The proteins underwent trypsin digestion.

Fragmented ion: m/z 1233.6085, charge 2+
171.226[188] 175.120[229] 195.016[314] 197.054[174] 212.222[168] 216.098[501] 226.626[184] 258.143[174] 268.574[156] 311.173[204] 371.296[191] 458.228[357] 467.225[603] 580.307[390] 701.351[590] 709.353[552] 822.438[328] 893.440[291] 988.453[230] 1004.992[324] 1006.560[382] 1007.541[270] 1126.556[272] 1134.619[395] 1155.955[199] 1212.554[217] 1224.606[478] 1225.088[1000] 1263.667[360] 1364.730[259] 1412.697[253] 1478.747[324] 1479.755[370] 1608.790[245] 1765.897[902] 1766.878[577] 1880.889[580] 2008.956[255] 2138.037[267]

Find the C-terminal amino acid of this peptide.
Arginine [R].

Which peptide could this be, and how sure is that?
NTLEKDGTENTEQALLEIYER
Reliability: 99%

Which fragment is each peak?
1225.088 [precursor-NH3++]; 467.225 [y3+]; 701.351 [b6+]; 1880.889 [y16+]; 709.353 [y5+]; 216.098 [b2+]; 1224.606 [precursor-H2O++]; 1134.619 [y9+]; 580.307 [y4+]; 1006.560 [y8+]; 1479.755 [y12+ M+1]; 1263.667 [y10+]; 458.228 [b4+]; 822.438 [y6+]; 1004.992 [y17++]; 1478.747 [y12+]; 2138.037 [y18+]; 1364.730 [y11+]; 2008.956 [y17+]; 988.453 [b9+]; 175.120 [y1+]; 311.173 [b3-H2O+]; 258.143 [internal-EK]

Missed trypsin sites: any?
Number missed: 1, directly after K5.

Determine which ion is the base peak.
m/z: 1225.088 | Ion: precursor-NH3++ | Description: the whole peptide after loss of ammonia

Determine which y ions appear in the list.
y1, y3, y4, y5, y6, y8, y9, y10, y11, y12, y16, y17 and y18.

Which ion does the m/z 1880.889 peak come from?
The ion observed at m/z 1880.889 is y16+. It represents the last 16 residues (DGTENTEQALLEIYER), charge 1+.